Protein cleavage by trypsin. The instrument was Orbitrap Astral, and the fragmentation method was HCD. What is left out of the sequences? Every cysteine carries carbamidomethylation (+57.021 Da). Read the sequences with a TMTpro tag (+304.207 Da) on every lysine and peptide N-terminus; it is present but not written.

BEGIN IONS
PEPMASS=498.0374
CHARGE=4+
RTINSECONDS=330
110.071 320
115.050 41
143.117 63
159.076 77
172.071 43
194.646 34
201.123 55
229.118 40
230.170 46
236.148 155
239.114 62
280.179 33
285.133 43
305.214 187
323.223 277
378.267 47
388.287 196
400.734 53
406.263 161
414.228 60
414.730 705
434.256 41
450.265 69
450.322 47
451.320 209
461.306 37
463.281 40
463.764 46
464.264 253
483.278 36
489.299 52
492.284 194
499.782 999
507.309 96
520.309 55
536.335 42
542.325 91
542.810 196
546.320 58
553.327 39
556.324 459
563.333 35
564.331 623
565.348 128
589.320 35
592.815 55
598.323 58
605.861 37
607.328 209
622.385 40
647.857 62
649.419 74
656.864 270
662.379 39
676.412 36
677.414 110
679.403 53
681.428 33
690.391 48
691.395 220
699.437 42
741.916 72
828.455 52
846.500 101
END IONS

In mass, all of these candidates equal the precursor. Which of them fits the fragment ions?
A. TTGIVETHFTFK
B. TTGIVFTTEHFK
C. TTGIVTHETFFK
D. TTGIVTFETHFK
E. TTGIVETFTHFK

A, peptide TTGIVETHFTFK. b and y ions with a match: 12 for A, 9 for B, 9 for C, 9 for D and 10 for E.

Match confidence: 99%
Identified fragments: y1 = 451.320; y3 = 699.437; y4 = 846.500; y5++ = 492.284; y6++ = 542.810; y7++ = 607.328; y8++ = 656.864; y10++ = 741.916; b1 = 406.263; b2 = 507.309; b3 = 564.331; b4 = 677.414; y3-H2O = 681.428; y5-H2O++ = 483.278; y7-H2O++ = 598.323; y8-H2O++ = 647.857; b2-H2O = 489.299; b3-H2O = 546.320; a1 = 378.267; a3 = 536.335; a4 = 649.419; Imm-H = 110.071; whole tag = 305.214